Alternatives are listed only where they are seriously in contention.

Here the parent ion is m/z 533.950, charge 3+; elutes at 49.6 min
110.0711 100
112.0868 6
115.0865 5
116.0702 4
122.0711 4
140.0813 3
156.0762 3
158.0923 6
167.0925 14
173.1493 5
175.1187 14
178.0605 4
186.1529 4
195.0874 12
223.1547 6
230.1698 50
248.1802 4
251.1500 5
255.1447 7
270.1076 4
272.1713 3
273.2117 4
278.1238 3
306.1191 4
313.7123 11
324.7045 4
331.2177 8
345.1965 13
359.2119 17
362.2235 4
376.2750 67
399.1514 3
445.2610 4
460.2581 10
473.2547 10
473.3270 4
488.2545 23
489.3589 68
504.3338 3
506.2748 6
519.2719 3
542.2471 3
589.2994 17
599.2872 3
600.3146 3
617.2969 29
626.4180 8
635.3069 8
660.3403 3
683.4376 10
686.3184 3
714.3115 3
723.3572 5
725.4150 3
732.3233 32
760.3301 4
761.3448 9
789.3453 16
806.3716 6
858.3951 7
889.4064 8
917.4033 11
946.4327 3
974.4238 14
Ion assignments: 110.07 (imm H) | 489.36 (y2) | 376.28 (y1) | 230.17 (tag ion) | 732.32 (b4) | 617.30 (b3) | 488.25 (b2) | 589.30 (a3) | 359.21 (b1) | 789.35 (b5) | 167.09 (internal GH-CO) | 974.42 (b7) | 195.09 (internal GH) | 917.40 (b6) | 313.71 (y3++) | 460.26 (a2) | 683.44 (y4) | 761.34 (a5) | 889.41 (a6) | 331.22 (a1) | 626.42 (y3) | 223.15 (internal HL-CO) | 251.15 (internal HL) | 714.31 (b4-H2O) | 599.29 (b3-H2O) | 946.43 (a7)
Shortlist:
#1 (+229.16)-EEEN(+0.98)GQGHLK(+229.16) (prob. 99%)
Modifications: a TMT 6/10/11-plex tag on the N-terminus, deamidation on N4 and a TMT 6/10/11-plex tag on K10 | Bond coverage: 9 of 9 | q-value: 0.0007 | Protein match: Phosphorylated adapter RNA export protein (PHAX, Q9H814) | Position in protein: 189-198 | Precursor neutral mass: 1598.828 Da | Order not shown by the fragments: none

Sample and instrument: The sample is from Homo sapiens. Sample details: strain: KKU-055; material: biliary tract cancer cells; extract: whole proteome. enzyme=trypsin. Mass spectrometer: Q Exactive.